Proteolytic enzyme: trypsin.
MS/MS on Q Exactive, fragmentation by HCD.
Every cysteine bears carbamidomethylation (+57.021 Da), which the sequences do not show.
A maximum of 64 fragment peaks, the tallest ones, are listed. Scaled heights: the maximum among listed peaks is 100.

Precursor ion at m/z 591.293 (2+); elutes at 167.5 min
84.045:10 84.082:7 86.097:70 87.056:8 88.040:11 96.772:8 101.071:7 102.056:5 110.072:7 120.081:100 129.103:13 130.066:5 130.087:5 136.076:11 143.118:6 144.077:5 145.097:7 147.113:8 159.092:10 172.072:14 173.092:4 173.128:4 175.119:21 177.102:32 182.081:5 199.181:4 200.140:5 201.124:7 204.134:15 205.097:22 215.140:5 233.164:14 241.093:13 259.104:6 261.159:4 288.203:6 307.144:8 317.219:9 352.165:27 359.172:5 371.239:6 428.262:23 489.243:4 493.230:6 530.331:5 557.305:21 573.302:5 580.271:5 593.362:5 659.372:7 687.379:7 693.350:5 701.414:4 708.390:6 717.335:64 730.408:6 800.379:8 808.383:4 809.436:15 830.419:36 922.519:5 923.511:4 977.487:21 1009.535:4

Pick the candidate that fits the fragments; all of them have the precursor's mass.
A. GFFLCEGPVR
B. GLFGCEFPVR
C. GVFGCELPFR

Choice A (GFFLCEGPVR). b and y ions matched: 11 for A, 2 for B and 1 for C.

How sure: firm
Peak labels: 175.119 y1 +R | 371.239 y3 +PV | 428.262 y4 +G | 557.305 y5 +E | 717.335 y6 +C | 359.172 y6²⁺ | 830.419 y7 +L | 977.487 y8 +F | 489.243 y8²⁺ | 205.097 b2 +GF | 352.165 b3 +F | 177.102 a2 | 233.164 int FL-CO | 261.159 int FL | 84.045 Imm-E-H2O | 86.097 Imm-L/I | 102.056 Imm-E | 120.081 Imm-F